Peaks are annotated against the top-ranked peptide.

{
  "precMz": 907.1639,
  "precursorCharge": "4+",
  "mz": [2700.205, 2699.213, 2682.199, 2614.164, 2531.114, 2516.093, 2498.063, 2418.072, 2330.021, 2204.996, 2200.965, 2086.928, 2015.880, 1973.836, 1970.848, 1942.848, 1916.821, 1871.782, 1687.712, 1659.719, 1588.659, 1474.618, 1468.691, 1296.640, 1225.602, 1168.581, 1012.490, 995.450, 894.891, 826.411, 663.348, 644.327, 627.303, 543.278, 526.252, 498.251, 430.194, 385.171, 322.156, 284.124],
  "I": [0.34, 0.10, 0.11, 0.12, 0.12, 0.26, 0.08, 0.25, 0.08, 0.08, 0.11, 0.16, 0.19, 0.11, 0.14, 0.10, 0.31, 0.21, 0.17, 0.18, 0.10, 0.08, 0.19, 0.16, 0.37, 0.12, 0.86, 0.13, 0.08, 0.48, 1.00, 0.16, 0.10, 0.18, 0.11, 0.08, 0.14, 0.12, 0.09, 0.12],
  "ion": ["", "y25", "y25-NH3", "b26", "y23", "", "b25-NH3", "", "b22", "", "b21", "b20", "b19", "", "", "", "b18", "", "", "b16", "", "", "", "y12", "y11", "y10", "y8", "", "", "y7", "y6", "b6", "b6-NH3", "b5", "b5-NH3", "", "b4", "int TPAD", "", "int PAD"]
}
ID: SVENITPADPANPDSIEQVANEAGGVWYPNSAFK with a calcium ion in place of two protons (+37.947 Da); the site is not settled
Chance of being right: 40%
Runners-up: none found

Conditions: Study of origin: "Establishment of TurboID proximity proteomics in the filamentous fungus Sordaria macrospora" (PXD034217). The sample is from Sordaria macrospora. Sample conditions: material: mycelium; medium: Sordaria Westergaard's medium with 50 nM biotin and 40 mg/L arginine; time: 4 days growth; treatment: biotin boost 10 µM, 30 min; extract: biotin affinity purification (Strep-Tactin). Digestion of the proteins employed trypsin. MS instrument: Q Exactive HF. Fragment m/z values are singly charged equivalents where a charge could be assigned, and as recorded otherwise.